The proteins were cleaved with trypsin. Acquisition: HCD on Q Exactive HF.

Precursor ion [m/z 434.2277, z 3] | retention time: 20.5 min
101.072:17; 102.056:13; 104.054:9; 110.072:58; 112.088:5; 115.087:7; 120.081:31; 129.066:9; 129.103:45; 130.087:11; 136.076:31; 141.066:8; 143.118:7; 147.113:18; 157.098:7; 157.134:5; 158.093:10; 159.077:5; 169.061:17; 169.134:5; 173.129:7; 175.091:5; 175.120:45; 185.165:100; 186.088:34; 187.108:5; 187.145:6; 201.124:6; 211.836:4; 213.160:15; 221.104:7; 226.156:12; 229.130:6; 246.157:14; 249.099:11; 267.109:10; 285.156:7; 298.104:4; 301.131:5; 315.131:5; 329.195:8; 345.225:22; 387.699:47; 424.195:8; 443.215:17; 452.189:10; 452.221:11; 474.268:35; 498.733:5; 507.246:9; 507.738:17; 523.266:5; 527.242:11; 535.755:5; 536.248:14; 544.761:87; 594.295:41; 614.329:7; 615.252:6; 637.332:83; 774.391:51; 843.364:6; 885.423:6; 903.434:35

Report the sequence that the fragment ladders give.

The precursor at m/z 434.2277 with charge 3+ has a neutral mass of 1299.661 Da.

y series read C-terminus first; origin at water plus a proton (19.018):
y1 175.120: +156.102 = R
y2 246.157: +71.037 = A
y3 345.225: +99.068 = V
y4 474.268: +129.043 = E
y5 637.332: +163.064 = Y
y6 774.391: +137.059 = H
y7 903.434: +129.043 = E
End of the y ladder to MH+: 397.23 = a gap of unknown composition

These steps get as far as (397.23 Da)EHYEVAR, leaving the gaps open.

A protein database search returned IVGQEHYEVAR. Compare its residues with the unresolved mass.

The gap of 397.23 is IVGQ, calculated 397.233.
Peptide mass: 1299.657 Da (calculated).

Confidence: 99%
Assignments:
101.072,imm Q
102.056,imm E
110.072,imm H
112.088,imm R-NH3
129.103,internal-VG-CO
136.076,imm Y
157.098,internal-VG
158.093,y1-NH3
175.120,y1
185.165,a2
186.088,internal-GQ
213.160,b2
229.130,y2-NH3
246.157,y2
249.099,internal-EH-H2O
267.109,internal-EH
285.156,internal-VGQ
301.131,internal-HY
315.131,internal-GQE
345.225,y3
387.699,y6++
443.215,y7-H2O++
452.189,internal-GQEH
452.221,y7++
474.268,y4
507.246,y8-H2O++
507.738,y8-NH3++
535.755,y9-H2O++
536.248,y9-NH3++
544.761,y9++
594.295,y10++
637.332,y5
774.391,y6
885.423,y7-H2O
903.434,y7